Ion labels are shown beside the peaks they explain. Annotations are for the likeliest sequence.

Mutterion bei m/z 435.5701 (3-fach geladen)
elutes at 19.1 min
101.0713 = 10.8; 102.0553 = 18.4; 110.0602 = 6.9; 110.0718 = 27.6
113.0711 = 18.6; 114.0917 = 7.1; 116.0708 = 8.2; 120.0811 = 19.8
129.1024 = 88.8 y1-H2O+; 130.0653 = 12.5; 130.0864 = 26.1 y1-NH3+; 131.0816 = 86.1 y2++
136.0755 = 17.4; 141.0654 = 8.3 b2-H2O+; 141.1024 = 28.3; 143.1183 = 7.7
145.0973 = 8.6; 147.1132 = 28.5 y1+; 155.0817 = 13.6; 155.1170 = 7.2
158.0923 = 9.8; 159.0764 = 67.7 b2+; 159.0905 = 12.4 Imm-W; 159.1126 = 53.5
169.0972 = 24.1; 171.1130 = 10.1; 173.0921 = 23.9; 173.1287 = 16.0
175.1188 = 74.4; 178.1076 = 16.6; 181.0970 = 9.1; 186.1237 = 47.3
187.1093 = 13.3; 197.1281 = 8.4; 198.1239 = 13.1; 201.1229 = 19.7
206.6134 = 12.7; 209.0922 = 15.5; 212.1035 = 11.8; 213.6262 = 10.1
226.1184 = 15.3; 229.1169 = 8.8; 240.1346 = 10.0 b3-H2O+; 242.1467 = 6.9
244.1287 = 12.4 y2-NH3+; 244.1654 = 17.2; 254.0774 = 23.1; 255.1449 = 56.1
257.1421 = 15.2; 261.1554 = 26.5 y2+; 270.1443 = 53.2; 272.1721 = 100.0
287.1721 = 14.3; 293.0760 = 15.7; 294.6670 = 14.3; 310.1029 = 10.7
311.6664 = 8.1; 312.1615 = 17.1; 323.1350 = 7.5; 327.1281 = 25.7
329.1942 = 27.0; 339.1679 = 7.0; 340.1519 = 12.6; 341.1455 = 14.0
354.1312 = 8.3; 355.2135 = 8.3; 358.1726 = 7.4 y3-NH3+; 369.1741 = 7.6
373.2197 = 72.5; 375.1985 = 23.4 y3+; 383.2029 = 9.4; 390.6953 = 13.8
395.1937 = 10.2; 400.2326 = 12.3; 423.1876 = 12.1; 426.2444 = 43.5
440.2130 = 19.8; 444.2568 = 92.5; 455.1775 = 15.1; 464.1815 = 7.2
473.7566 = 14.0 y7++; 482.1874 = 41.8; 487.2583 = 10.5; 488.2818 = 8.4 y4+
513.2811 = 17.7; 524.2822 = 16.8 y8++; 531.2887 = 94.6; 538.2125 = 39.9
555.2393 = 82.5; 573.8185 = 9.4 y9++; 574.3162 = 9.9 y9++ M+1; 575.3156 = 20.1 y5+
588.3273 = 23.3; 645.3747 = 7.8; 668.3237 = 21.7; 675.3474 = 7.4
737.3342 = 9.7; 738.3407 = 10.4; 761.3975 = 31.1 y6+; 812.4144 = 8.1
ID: ASVTK[Carbamidomethyl]WSINNK
Confidence in the match: strong, 90%
Modifications: carbamidomethylation on K5; Calculated mass: 1303.6884 Da; Mass error: +0.0 ppm; Intensity explained: 22%; Backbone bonds with an ion: 9 of 10; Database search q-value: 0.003; Precursor neutral mass: 1303.688 Da; Residues whose order the peaks leave open: A1-S2

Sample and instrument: The sample comes from Salmo salar. Sample details: material: blood serum. The digestion used trypsin. Spectra from Q Exactive, fragmentation method HCD.